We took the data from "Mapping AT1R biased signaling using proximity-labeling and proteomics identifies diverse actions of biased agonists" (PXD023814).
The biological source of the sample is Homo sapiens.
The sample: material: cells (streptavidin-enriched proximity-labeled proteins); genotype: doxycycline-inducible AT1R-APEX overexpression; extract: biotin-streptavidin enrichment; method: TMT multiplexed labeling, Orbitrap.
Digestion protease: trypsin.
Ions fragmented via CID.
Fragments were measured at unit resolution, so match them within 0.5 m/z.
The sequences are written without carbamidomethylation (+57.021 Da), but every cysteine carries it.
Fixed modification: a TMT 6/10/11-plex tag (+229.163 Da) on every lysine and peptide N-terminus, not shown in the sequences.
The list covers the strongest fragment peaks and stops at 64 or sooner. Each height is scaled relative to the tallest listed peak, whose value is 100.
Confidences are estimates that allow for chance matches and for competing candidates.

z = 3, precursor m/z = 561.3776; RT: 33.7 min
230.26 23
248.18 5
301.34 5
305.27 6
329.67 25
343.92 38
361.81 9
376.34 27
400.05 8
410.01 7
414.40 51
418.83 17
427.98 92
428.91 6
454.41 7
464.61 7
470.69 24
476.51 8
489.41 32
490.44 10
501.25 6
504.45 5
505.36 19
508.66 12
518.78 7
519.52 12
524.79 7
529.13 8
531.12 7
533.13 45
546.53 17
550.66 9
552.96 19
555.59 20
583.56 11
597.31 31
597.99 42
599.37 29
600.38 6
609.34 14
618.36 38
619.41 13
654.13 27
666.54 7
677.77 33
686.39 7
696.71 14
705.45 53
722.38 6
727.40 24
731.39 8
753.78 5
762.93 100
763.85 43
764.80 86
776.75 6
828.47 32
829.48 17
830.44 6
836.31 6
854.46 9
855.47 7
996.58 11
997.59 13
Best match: VKPAPLEIK (high)
Mods: only the fixed ones
Molecular formula: C71[13C]12H143N14[15N]3O18
Cleavages seen: 7 of 8
Stretches of unproven order: P3-A4
Peak labels: {"y1": 376.34, "y2": 489.41, "y3": 618.36, "y4": 731.39, "y5": 828.47, "y7": 996.58, "y8++": 677.77, "b2": 686.39, "b2++": 343.92, "b4": 854.46, "b4++": 427.98, "b5++": 476.51, "b6++": 533.13, "b7++": 597.31, "b8++": 654.13, "b4-H2O++": 418.83, "a1": 301.34, "precursor-H2O+++": 555.59, "y2 13C": 490.44, "y3 13C": 619.41, "y5 13C": 829.48}